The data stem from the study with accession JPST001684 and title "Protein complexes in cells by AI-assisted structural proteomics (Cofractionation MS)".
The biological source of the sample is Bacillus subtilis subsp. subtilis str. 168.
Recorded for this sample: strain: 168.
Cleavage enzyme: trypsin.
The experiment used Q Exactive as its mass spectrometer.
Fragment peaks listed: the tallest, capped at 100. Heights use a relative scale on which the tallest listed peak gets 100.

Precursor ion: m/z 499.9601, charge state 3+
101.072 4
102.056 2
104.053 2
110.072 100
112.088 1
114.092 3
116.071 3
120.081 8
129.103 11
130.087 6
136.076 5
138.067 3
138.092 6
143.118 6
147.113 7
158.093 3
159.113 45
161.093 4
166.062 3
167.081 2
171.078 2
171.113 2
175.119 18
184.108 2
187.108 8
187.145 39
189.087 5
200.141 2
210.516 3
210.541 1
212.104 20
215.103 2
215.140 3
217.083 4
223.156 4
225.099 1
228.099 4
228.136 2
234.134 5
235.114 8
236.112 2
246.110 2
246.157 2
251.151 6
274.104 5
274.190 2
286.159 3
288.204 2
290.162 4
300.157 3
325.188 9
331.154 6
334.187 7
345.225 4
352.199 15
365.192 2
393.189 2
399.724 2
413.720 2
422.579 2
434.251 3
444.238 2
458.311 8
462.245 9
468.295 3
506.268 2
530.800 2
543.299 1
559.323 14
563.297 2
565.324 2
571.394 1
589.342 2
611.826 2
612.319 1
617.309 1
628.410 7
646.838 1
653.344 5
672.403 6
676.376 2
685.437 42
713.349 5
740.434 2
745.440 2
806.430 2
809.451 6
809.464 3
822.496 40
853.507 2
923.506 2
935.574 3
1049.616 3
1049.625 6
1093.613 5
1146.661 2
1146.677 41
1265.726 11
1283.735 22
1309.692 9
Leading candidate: TLHPNIHGGLLAVR (prob. 0.99)
Mods: none
Matched intensity: 60%
Bond coverage: 12 of 13
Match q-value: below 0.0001
Species: Bacillus subtilis
Explained peaks: 175.119 [y1]; 274.190 [y2]; 345.225 [y3]; 458.311 [y4]; 571.394 [y5]; 628.410 [y6]; 685.437 [y7]; 822.496 [y8]; 935.574 [y9]; 468.295 [y9²⁺]; 1049.625 [y10]; 1146.677 [y11]; 1283.735 [y12]; 215.140 [b2]; 352.199 [b3]; 563.297 [b5]; 676.376 [b6]; 158.093 [y1-NH3]; 565.324 [y11-NH3²⁺]; 334.187 [b3-H2O]; 187.145 [a2]; 143.118 [int(GL-CO)]; 171.113 [int(GL)]; 184.108 [int(PN-CO)]; 200.141 [int(NI-CO)]; 212.104 [int(PN)]; 223.156 [int(LH-CO)]; 228.136 [int(NI)]; 251.151 [int(LH)]; 325.188 [int(PNI)]; 365.192 [int(NIH)]; 462.245 [int(LHPN)]; 110.072 [imm(H)]; 112.088 [imm(R-NH3)]